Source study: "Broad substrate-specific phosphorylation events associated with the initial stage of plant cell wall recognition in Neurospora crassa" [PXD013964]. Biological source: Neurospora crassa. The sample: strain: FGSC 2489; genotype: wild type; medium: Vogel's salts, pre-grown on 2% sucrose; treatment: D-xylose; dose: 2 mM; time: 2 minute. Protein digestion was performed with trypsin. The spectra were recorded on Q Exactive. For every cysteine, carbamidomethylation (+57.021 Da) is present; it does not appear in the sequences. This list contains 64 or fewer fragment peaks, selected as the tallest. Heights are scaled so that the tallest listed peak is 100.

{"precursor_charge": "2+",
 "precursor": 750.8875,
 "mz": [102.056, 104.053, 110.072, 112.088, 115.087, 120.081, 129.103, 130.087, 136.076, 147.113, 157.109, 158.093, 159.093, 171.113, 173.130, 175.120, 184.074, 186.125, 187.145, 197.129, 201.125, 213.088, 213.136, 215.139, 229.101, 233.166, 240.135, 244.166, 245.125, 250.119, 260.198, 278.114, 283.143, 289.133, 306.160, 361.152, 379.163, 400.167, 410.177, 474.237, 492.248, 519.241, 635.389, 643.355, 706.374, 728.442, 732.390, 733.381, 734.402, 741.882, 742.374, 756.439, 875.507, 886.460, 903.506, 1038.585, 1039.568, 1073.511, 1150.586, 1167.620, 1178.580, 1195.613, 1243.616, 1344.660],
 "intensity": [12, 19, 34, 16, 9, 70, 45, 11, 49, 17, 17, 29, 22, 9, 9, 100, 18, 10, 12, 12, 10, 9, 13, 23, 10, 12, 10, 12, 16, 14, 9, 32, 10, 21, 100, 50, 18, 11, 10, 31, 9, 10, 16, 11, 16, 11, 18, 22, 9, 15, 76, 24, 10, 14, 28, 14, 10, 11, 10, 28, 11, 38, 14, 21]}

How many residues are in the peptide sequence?
Number of residues: 13.

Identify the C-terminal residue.
That is arginine (R).

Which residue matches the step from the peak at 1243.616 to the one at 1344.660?
The spacing comes out at 101.044. That corresponds to threonine (T), residue mass 101.048.

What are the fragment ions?
175.120 (y1), 306.160 (y2), 1073.511 (y9), 1243.616 (y11), 1344.660 (y12), 643.355 (b7), 756.439 (b8), 903.506 (b9), 1195.613 (b11), 157.109 (y1-H2O), 158.093 (y1-NH3), 289.133 (y2-NH3), 1178.580 (b11-NH3), 728.442 (a8), 875.507 (a9), 1167.620 (a11), 741.882 (prec-H2O++), 742.374 (prec-NH3++), 171.113 (internal-GL), 102.056 (Imm-E), 104.053 (Imm-M), 112.088 (Imm-R-NH3), 120.081 (Imm-F), 136.076 (Imm-Y)

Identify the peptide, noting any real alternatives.
RTGLGSALFYEMR
Posterior probability: 0.99

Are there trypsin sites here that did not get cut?
1 altogether: after R1.

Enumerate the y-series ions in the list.
y1, y2, y9, y11 and y12.

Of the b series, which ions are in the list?
b7, b8, b9 and b11.

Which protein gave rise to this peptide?
3-isopropylmalate dehydratase (leu-2, Q7RZ87), residues 575 to 587.